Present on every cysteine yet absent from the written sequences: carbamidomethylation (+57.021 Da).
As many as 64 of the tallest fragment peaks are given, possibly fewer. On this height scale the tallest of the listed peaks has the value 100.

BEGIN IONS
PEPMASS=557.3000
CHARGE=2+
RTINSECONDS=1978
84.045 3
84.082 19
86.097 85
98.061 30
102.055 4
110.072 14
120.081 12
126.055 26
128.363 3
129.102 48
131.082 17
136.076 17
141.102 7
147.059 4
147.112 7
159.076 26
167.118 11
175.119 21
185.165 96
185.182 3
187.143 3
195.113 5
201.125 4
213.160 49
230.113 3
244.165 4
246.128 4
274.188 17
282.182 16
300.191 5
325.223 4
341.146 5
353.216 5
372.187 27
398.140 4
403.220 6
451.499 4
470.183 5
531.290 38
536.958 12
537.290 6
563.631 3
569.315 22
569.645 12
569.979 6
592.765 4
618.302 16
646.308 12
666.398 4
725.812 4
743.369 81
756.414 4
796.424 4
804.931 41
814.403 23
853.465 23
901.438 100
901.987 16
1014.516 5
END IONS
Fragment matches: 84.045 -> imm E-18, 86.097 -> imm L/I, 102.055 -> imm E, 131.082 -> int(SA-28), 159.076 -> int(SA), 175.119 -> y1, 185.165 -> a2, 201.125 -> int(LS), 213.160 -> b2, 274.188 -> y2, 282.182 -> b3-18, 300.191 -> b3, 341.146 -> int(PDQ), 353.216 -> b4-18, 372.187 -> y6(2+), 531.290 -> y4, 646.308 -> y5, 743.369 -> y6, 814.403 -> y7, 901.438 -> y8, 1014.516 -> y9
Potential peptides:
  VLSAPDQEVR: very strong
Formula: C47H80N14O17
Precursor mass error: +2.6 ppm
Matched intensity: 60%
Cleavages seen: 8 of 9
Species: Dreissena polymorpha
Neutral mass: 1112.585 Da
Order taken from the database: Q7-E8

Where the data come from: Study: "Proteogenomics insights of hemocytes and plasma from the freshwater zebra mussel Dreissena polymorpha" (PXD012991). Material from Dreissena polymorpha was analysed. Protease: trypsin. The instrument used was Q Exactive.